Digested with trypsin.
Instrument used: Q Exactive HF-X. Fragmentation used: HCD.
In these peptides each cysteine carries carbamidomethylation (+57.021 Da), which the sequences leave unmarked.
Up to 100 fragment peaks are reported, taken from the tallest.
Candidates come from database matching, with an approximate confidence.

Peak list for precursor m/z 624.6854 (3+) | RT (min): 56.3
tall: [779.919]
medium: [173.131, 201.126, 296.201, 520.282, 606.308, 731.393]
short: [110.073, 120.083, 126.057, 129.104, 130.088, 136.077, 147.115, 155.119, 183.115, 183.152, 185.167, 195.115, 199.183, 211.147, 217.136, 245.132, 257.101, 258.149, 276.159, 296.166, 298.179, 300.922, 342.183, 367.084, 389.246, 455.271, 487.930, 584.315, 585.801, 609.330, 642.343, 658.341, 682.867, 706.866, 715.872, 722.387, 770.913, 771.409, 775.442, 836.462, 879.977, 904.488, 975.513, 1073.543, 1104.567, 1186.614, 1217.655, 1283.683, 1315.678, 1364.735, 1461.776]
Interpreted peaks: y1 +K = 147.115, y2 +E = 276.159, y3 +I = 389.246, y6 +RTE = 775.442, y7 +E = 904.488, y9 +EA = 1104.567, y10 +L = 1217.655, y10++ = 609.330, y11 +F = 1364.735, y11++ = 682.867, y12 +P = 1461.776, y12++ = 731.393, y13++ +P = 779.919, y13+++ = 520.282, y14++ +L = 836.462, y15++ +S = 879.977, b2 +LS = 201.126, y1-H2O = 129.104, y1-NH3 = 130.088, y2-H2O = 258.149, y12-H2O++ = 722.387, y13-H2O++ = 770.913, y13-NH3++ = 771.409, b2-H2O = 183.115, b3-H2O = 296.201, a2 = 173.131, internal LP-CO = 183.152, internal PP = 195.115, internal LP = 211.147, internal PF-CO = 217.136, internal PF = 245.132, internal SLP = 298.179, internal PPF = 342.183, internal LPPF = 455.271, internal PPFLE = 584.315, immonium F = 120.083
Ranked matches:
* LSLPPFLEAERTEIEK (0.99)
Modifications: none
Chemical formula: C85H138N20O27
Theoretical neutral mass: 1871.0040 Da
Error: +16.2 ppm
Bond coverage: 12 of 15
Organism: Carnobacterium divergens
Order not fixed by the main ion series: E8-A9, R11-E13